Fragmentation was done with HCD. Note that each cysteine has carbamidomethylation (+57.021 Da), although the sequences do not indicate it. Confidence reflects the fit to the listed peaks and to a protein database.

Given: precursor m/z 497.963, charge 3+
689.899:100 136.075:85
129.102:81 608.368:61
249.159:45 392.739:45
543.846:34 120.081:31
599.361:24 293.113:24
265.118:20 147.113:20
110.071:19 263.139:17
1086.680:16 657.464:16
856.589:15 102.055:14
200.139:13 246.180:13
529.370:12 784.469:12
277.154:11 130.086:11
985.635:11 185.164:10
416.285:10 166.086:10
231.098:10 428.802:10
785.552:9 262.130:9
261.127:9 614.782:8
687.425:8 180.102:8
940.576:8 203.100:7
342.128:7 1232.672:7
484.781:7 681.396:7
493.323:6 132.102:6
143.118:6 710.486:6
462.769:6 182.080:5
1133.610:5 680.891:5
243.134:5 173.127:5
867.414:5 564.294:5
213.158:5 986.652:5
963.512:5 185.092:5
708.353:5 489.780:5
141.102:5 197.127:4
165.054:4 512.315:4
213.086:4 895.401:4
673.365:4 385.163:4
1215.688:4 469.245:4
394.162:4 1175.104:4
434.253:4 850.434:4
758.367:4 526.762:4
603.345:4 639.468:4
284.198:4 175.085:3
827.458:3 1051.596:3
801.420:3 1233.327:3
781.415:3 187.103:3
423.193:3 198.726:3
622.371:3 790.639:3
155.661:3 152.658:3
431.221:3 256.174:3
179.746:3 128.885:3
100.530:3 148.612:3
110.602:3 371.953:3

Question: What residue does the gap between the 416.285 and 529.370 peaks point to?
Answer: The residue matching the gap of 113.085 is leucine or isoleucine (L/I), residue mass 113.084.

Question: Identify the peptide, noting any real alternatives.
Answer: IYETEAKKIGLVK (very high)

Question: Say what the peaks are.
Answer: 689.899 y12^2, 136.075 immonium Y, 129.102 y1-H2O, 608.368 y11^2, 249.159 a2, 543.846 y10^2, 599.361 y11-H2O^2, 293.113 int(YE), 265.118 int(YE-CO), 147.113 y1, 1086.680 y10, 657.464 y6, 856.589 y8, 102.055 immonium E, 200.139 int(AK), 246.180 y2, 529.370 y5, 277.154 b2, 130.086 y1-NH3, 985.635 y9, 185.164 int(LV-CO), 416.285 y4, 231.098 int(ET), 428.802 y8^2, 785.552 y7, 203.100 int(ET-CO), 681.396 y12-H2O^2+i, 493.323 y9^2, 1133.610 b10, 680.891 y12-H2O^2, 213.158 int(LV), 963.512 b8, 213.086 int(ET-H2O), 394.162 int(YET), 284.198 int(IGL)

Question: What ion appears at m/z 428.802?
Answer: At m/z 428.802 the ion is y8^2, which denotes the last 8 residues (AKKIGLVK), charge 2+.

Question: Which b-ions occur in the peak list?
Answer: b2, b8 and b10.

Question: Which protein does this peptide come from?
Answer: RNA-binding protein 25 (RBM25, P49756), residues 831 to 843.